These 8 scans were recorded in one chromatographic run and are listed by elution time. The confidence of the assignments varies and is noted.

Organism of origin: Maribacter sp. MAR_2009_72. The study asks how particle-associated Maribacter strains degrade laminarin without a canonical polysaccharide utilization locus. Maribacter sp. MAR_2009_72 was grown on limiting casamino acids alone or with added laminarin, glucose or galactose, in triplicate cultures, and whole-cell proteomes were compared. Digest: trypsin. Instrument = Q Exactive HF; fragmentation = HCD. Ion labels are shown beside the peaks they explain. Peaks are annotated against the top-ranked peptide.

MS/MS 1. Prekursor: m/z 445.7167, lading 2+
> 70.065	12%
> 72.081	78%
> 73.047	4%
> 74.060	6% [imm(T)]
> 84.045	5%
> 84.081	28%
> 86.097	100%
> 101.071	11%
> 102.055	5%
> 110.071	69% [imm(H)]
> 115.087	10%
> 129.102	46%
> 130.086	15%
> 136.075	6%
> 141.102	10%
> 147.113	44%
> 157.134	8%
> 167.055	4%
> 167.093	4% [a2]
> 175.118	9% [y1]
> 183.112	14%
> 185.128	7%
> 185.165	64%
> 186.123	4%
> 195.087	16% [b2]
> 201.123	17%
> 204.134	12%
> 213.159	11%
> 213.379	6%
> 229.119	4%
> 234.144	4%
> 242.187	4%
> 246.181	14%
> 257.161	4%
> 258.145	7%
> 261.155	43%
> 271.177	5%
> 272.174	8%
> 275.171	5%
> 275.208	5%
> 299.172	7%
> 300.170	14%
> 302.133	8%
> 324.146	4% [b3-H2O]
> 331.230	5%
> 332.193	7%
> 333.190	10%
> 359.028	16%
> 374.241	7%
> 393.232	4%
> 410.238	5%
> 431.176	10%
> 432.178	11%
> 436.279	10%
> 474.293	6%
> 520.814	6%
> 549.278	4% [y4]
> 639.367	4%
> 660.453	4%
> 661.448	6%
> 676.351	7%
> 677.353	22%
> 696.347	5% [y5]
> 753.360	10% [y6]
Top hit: HGFWSTR
Probability correct: 60%
Measured neutral mass: 889.419 Da

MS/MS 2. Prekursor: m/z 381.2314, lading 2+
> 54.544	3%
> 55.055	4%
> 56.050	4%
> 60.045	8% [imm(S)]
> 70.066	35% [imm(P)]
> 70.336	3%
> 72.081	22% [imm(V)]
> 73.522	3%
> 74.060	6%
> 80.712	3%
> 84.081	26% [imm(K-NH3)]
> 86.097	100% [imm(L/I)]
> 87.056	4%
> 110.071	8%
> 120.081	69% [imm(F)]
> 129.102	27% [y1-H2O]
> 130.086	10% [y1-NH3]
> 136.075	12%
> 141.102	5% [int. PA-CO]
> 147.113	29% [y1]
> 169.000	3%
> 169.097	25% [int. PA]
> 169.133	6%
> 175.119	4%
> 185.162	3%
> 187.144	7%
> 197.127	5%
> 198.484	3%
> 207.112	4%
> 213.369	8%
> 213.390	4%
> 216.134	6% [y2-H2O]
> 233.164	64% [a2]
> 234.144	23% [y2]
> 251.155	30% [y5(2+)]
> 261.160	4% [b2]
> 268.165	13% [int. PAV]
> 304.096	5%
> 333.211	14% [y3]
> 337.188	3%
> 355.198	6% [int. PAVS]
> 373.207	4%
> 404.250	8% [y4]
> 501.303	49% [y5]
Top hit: LFPAVSK
Probability correct: 85%
Modifications: none | Elemental formula: C37H60N8O9 | Precursor mass error: -0.1 ppm | Measured neutral mass: 760.448 Da

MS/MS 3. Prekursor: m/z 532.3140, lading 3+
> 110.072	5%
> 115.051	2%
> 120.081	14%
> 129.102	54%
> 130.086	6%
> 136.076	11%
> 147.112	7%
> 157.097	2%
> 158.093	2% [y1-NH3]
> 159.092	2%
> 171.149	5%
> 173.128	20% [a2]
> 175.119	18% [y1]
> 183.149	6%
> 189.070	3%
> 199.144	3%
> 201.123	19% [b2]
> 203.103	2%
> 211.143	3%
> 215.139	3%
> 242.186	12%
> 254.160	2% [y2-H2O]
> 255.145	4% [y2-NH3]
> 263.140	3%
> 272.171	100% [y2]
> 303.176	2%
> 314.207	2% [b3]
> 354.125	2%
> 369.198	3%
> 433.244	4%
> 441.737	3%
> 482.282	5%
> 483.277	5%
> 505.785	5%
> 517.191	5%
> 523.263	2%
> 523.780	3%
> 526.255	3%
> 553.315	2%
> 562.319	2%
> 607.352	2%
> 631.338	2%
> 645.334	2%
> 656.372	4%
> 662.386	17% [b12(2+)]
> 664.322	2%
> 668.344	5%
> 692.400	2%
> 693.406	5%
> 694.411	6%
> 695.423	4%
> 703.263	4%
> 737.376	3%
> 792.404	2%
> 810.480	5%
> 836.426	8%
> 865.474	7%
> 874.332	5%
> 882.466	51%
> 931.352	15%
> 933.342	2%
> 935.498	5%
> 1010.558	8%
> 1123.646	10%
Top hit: SILKPEGLLTRDPR
Probability correct: 45%
Measured neutral mass: 1593.920 Da

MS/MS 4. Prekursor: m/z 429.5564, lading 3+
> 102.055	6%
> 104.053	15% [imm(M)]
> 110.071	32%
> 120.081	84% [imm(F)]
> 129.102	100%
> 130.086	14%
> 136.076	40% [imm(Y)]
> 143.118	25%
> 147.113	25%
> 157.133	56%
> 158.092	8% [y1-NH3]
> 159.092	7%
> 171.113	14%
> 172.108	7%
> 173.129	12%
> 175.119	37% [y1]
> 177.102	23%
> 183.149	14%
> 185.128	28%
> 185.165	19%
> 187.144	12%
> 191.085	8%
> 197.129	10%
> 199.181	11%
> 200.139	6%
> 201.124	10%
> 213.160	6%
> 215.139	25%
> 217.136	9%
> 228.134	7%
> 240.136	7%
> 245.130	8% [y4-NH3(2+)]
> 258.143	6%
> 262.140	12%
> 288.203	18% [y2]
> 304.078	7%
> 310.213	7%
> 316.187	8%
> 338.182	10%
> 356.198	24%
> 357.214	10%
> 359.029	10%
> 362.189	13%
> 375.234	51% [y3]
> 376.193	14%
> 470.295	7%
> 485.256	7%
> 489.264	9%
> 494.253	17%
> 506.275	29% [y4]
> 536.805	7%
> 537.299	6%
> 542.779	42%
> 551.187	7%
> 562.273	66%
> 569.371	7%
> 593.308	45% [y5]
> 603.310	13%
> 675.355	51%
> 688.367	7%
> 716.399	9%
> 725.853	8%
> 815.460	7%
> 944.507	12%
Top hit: YKTPGFSMSLR
Probability correct: 90%
Modifications: none | Elemental formula: C58H91N15O16S | Precursor mass error: -1.2 ppm | Measured neutral mass: 1285.647 Da

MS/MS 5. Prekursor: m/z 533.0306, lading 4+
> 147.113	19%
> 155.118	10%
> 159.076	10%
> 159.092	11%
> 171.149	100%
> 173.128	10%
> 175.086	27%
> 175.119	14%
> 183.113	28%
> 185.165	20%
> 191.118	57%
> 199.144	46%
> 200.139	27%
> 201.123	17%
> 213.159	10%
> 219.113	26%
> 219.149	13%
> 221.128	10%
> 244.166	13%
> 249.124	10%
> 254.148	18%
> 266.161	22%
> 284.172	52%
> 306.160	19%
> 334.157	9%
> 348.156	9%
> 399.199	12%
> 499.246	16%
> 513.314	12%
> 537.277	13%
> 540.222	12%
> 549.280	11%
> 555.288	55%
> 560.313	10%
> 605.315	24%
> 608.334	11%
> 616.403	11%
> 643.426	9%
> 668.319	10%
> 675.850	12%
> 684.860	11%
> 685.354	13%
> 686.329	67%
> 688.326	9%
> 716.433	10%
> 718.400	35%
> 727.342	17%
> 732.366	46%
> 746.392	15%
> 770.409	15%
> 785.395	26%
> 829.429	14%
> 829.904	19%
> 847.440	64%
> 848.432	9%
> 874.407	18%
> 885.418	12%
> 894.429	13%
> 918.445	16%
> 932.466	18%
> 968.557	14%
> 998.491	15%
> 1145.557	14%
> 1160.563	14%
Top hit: not identified
Measured neutral mass: 2128.093 Da

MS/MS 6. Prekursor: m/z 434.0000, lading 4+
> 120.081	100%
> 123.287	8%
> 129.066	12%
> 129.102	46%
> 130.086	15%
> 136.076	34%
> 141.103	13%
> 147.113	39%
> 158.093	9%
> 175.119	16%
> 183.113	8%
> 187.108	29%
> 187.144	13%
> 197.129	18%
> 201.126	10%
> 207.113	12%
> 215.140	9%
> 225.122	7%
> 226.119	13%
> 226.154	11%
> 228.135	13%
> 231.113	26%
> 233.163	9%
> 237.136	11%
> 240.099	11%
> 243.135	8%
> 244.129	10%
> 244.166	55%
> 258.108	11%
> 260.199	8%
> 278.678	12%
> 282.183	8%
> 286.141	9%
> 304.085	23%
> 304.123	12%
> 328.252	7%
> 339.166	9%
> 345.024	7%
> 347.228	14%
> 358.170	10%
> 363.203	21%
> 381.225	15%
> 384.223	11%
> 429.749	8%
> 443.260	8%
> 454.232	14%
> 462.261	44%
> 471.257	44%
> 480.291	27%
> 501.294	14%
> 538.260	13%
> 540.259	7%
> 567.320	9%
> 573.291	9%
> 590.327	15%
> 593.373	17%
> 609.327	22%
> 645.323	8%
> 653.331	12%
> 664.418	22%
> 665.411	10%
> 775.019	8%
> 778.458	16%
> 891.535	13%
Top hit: none found
Measured neutral mass: 1731.971 Da
Several fragments fit a peptide of similar m/z: DKNLLEQLNAIVHPK, charge 4, m/z 433.75; its peaks: y1 147.113, b2 244.129, y2 244.166, b3 358.170, y3 381.225, b4 471.257, y4 480.291, y5 593.373, y6 664.418, y7 778.458, y8 891.535

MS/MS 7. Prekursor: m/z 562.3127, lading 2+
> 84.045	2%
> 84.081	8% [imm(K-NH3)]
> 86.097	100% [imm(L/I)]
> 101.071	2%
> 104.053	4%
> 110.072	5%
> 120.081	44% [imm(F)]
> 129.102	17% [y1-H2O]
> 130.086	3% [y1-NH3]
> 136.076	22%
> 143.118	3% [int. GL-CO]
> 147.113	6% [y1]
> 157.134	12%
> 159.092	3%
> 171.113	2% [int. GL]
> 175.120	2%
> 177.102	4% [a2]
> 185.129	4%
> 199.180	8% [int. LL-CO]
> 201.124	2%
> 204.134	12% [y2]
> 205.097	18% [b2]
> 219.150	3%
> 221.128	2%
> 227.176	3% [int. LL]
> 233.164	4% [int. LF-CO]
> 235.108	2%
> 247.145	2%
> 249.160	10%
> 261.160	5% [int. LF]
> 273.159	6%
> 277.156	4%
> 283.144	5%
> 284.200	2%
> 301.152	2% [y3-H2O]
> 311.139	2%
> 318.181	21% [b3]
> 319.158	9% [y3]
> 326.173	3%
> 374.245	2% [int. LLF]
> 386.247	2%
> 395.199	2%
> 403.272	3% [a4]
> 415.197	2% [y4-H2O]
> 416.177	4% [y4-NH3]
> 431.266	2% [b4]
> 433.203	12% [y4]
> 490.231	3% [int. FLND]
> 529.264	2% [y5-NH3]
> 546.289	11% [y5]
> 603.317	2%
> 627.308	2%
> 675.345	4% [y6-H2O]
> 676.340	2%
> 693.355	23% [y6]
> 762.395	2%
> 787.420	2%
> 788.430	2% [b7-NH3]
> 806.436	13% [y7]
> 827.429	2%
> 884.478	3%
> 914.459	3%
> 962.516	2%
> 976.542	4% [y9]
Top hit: FGLLFLNDGK
Probability correct: 99%
Modifications: none | Elemental formula: C54H82N12O14 | Precursor mass error: +3.1 ppm | Protein: Serine hydrolase (V1I91_20265, A0ABU7J0U1) | Measured neutral mass: 1122.611 Da

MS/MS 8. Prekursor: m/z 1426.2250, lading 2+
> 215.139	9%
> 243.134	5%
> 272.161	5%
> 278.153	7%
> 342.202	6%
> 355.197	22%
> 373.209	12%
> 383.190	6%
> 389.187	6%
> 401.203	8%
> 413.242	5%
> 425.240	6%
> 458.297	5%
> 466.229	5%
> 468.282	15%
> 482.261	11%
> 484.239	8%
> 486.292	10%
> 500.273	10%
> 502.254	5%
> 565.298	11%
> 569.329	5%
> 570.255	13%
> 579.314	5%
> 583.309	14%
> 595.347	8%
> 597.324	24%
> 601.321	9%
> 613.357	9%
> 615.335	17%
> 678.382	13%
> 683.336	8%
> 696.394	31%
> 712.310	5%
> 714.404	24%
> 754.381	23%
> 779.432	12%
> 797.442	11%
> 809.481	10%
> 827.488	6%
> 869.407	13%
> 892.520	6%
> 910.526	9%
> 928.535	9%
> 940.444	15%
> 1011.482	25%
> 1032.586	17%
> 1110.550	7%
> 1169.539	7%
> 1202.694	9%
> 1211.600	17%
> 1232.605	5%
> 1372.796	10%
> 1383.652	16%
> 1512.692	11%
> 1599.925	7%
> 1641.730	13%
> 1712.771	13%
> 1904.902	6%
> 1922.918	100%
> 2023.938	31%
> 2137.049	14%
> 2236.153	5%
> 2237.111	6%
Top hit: not identified
Measured neutral mass: 2850.435 Da